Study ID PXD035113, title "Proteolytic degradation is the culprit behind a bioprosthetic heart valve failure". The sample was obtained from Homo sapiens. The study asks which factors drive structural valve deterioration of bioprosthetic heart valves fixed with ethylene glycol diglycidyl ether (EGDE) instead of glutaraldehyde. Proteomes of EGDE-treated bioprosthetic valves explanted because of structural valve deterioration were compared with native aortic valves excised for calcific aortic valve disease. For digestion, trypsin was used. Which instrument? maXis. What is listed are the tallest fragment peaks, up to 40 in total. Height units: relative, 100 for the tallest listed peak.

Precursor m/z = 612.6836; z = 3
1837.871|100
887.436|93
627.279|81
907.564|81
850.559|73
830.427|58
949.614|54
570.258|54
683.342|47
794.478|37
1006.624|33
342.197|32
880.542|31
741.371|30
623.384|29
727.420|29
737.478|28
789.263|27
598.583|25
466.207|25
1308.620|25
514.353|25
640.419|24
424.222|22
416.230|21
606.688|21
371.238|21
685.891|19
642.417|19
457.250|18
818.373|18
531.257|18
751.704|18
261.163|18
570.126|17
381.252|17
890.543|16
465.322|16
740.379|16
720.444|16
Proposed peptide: (cam)-VLEKLPGLVFLYMEK, 30% or VLEK(cam)LPGLVFLYMEK, 5%
Same sequence; the site is what is uncertain.
Observed mass: 1835.029 Da
Fragment annotation, assuming the first:
mz,ion
570.258,y4
683.342,y5
794.478,b7
907.564,b8
1006.624,b9
623.384,b5-NH3
890.543,b8-NH3
606.688,prec-H2O 3+
381.252,int. LPGL
424.222,int. FLY